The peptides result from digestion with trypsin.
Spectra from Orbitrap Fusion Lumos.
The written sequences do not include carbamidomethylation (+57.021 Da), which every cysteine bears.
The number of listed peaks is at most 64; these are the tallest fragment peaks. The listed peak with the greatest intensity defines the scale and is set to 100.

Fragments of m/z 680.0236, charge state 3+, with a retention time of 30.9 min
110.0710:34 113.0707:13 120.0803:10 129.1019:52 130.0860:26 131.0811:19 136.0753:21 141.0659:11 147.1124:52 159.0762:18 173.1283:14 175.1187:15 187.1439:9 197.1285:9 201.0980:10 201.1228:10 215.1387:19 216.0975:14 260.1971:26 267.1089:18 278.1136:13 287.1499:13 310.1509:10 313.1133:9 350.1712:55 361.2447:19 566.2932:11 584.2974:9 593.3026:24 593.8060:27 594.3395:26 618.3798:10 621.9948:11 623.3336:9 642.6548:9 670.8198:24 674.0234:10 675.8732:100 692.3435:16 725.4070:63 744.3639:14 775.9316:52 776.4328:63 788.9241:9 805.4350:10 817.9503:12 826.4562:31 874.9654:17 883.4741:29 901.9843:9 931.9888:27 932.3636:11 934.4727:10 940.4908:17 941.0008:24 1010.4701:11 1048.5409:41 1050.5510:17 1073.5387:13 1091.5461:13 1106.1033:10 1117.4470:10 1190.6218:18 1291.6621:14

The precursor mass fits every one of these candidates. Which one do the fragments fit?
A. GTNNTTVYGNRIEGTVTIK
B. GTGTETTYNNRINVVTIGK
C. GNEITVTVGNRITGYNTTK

A. Totals of matched b and y ions: 12 for A, 4 for B and 1 for C.

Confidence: 99%
Assignments: 129.1019 y(1)-H2O, 130.0860 y(1)-NH3, 131.0811 a(2), 136.0753 Y immonium, 141.0659 b(2)-H2O, 147.1124 y(1), 159.0762 b(2), 173.1283 internal-TV-CO, 187.1439 internal-TI-CO, 197.1285 internal-TI-H2O, 201.1228 internal-TV, 215.1387 internal-TI, 216.0975 internal-TN, 260.1971 y(2), 361.2447 y(3), 594.3395 y(11)++, 618.3798 y(6), 674.0234 prec-H2O+++, 675.8732 y(12)++, 725.4070 y(13)++, 775.9316 y(14)++, 776.4328 y(14)++ isotope, 817.9503 y(15)-NH3++, 826.4562 y(15)++, 874.9654 y(16)-NH3++, 883.4741 y(16)++, 931.9888 y(17)-NH3++, 940.4908 y(17)++, 941.0008 y(17)++ isotope